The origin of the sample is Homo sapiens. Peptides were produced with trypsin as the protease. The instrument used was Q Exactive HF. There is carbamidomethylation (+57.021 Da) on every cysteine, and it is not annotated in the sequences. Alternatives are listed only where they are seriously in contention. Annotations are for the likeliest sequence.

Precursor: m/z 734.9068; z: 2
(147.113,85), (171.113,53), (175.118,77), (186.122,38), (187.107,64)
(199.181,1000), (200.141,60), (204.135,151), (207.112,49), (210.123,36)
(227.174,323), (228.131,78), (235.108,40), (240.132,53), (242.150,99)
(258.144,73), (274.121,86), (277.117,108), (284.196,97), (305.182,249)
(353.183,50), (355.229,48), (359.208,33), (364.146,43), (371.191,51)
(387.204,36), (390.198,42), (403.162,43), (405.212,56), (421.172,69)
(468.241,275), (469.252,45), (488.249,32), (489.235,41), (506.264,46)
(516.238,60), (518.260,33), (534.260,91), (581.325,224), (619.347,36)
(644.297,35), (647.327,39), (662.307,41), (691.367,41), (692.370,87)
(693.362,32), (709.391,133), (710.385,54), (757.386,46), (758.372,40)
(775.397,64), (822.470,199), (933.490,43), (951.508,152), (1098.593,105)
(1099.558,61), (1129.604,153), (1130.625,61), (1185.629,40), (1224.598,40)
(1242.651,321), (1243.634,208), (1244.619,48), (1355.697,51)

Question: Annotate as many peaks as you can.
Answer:
147.113 y1
204.135 y2
305.182 y3
468.241 y4
581.325 y5
709.391 y6
822.470 y7
951.508 y8
1098.593 y9
1185.629 y10
1242.651 y11
1355.697 y12
227.174 b2
284.196 b3
186.122 y2-H2O
187.107 y2-NH3
691.367 y6-H2O
692.370 y6-NH3
933.490 y8-H2O
199.181 a2
171.113 internal LG
207.112 internal SF-CO
235.108 internal SF
240.132 internal LGS-H2O
242.150 internal LQ
258.144 internal LGS
277.117 internal FE
353.183 internal ELQ-H2O
371.191 internal ELQ
405.212 internal QLY
421.172 internal GSFE
518.260 internal FELQ

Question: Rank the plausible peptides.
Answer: {"ILGSFELQLYTGK": "99%"}